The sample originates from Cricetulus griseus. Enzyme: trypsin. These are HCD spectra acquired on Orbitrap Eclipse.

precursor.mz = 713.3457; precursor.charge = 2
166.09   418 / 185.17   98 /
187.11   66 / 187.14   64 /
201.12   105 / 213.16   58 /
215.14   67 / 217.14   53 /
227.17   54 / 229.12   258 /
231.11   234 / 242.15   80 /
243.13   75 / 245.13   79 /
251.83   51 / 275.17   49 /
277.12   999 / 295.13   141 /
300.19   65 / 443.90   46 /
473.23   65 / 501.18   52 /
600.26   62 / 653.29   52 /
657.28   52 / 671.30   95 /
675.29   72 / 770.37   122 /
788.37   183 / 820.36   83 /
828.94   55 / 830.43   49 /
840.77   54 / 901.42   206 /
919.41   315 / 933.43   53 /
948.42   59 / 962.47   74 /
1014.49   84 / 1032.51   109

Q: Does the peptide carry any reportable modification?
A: No modifications to list.

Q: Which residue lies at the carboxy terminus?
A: F, phenylalanine.

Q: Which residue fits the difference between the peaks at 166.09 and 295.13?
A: Gap: 129.04 | Match: glutamate (E) | Residue mass: 129.04

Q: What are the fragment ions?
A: 277.12 = y2-H2O+, 166.09 = y1+, 919.41 = b10+, 229.12 = int. VE, 901.42 = b10-H2O+, 788.37 = b9+, 295.13 = y2+, 770.37 = b9-H2O+, 1032.51 = b11+, 201.12 = int. VE-CO, 185.17 = int. LV-CO, 1014.49 = b11-H2O+, 242.15 = int. AGL, 245.13 = int. LM, 675.29 = b8+, 187.11 = b2+, 600.26 = b7-H2O+, 213.16 = int. LV, 217.14 = int. LM-CO, 657.28 = b8-H2O+

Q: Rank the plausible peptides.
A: VSDTGSAGLMLVEF (99%)